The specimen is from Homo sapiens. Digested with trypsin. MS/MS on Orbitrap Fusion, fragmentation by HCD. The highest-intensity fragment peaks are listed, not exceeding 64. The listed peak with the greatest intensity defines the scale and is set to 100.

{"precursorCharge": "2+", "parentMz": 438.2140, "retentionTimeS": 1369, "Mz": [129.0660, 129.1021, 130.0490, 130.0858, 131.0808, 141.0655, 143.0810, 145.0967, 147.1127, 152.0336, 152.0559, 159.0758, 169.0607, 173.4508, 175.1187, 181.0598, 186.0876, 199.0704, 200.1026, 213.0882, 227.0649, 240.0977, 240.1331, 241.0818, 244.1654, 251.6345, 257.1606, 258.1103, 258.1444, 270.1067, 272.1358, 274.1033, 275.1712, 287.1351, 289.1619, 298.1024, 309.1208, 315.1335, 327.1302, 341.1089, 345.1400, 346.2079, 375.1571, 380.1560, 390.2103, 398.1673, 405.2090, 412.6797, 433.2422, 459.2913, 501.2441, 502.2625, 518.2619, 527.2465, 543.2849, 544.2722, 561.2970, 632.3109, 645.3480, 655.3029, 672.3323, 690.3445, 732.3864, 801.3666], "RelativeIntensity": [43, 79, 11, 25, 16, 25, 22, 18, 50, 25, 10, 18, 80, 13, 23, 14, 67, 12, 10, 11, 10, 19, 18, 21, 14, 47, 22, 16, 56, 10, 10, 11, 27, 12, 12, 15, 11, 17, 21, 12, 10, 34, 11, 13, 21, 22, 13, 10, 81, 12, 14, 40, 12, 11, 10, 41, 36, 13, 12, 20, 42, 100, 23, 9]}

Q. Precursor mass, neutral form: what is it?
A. From (m/z − 1.00728) × 2 we get 874.413 Da.

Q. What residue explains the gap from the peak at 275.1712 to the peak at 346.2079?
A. The difference is 71.0367, which corresponds to alanine (A), residue mass 71.0371.

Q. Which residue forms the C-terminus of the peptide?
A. Lysine [K].

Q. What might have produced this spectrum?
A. GQEQSAQK [firm]

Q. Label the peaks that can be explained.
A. y1 147.11, y2 275.17, y3 346.21, y4 433.24, y5 561.30, y6 690.34, b2 186.09, b3 315.13, y1-H2O 129.10, y1-NH3 130.09, y2-H2O 257.16, y2-NH3 258.14, y5-H2O 543.28, y5-NH3 544.27, y6-H2O 672.33, y7-NH3 801.37, b2-NH3 169.06, b3-NH3 298.10, a3 287.14, int(SA-CO) 131.08, int(SA-H2O) 141.07, int(SA) 159.08, int(AQ) 200.10, int(QE-H2O) 240.10, int(QE) 258.11, int(EQS-H2O) 327.13, int(EQS) 345.14